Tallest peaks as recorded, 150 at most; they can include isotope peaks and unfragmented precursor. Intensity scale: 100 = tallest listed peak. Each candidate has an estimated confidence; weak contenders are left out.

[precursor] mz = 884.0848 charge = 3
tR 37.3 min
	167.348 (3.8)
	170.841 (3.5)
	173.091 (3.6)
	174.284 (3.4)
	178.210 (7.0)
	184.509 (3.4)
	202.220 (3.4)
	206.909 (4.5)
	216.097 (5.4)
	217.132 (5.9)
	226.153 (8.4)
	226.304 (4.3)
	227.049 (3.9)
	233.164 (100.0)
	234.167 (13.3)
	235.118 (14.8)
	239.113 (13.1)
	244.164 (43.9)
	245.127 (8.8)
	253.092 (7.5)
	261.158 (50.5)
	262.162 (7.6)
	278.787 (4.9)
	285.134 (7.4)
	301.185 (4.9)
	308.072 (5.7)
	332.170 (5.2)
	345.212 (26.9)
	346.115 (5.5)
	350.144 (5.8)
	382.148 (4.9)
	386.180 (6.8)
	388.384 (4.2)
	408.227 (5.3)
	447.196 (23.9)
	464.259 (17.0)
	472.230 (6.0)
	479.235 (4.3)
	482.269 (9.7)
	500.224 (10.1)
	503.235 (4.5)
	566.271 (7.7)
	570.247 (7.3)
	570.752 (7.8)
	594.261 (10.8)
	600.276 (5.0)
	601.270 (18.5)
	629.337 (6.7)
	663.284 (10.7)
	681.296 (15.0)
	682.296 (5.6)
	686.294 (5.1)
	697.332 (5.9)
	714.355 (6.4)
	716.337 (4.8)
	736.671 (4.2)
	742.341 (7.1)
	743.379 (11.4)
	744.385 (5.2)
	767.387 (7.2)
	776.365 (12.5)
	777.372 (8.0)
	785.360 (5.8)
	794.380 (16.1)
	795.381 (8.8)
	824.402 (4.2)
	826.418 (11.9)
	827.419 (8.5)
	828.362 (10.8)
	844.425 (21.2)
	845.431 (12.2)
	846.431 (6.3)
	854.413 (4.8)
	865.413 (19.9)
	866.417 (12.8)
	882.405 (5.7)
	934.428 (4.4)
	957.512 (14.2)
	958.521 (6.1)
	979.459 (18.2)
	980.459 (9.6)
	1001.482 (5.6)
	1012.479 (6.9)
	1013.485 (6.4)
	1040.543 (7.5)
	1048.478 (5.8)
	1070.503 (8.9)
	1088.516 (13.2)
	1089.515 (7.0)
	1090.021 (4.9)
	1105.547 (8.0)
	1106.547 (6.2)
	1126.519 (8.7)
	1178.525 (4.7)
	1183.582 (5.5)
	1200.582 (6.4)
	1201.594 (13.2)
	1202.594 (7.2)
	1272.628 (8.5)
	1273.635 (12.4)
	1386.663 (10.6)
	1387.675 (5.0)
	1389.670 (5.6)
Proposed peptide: FIFPPHDFSIANC[+57.0215]M[+15.9949]ITNFHTPK
Confidence: 0.99
Formula: C123H176N30O32S2; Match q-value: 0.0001; Organism: Flavobacterium johnsoniae
Ions assigned:
int. TN 216.10
int. FP-CO 217.13
y_2-H2O 226.15
a_2 233.16
a_2 13C 234.17
int. PH 235.12
int. HT 239.11
y_2 244.16
int. FP 245.13
int. HD 253.09
b_2 261.16
b_2 13C 262.16
int. FH 285.13
int. C[+57.0215]M[+15.9949] 308.07
int. PPH 332.17
y_3 345.21
int. ANC[+57.0215] 346.12
int. PHD 350.14
int. FHT 386.18
b_3 408.23
int. PPHD 447.20
y_4-H2O 464.26
int. FPPH 479.24
y_4 482.27
int. TNFH 500.22
int. PPHDF 594.26
y_5 629.34
y_11-NH3^2 681.30
y_6 743.38
y_6 13C 744.39
y_7-H2O 826.42
y_7-H2O 13C 827.42
y_7 844.43
y_7 13C 845.43
y_7 13C2 846.43
b_7 854.41
y_8 957.51
y_8 13C 958.52
b_8 1001.48
y_9-CH4SO 1040.54
b_9-H2O 1070.50
b_9 1088.52
b_9 13C 1089.52
b_10-H2O 1183.58
y_10-CH4SO 1200.58
b_10 1201.59
b_10 13C 1202.59
b_11 1272.63
b_11 13C 1273.64
b_12 1386.66
b_12 13C 1387.68

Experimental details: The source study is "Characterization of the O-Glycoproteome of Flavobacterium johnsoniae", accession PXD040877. Sample origin: Flavobacterium johnsoniae UW101. Experimental condition: strain: UW101; material: soluble fraction; extract: SDS-PAGE gel bands, trypsin digest. Digest: trypsin. Recorded on Orbitrap Fusion Lumos.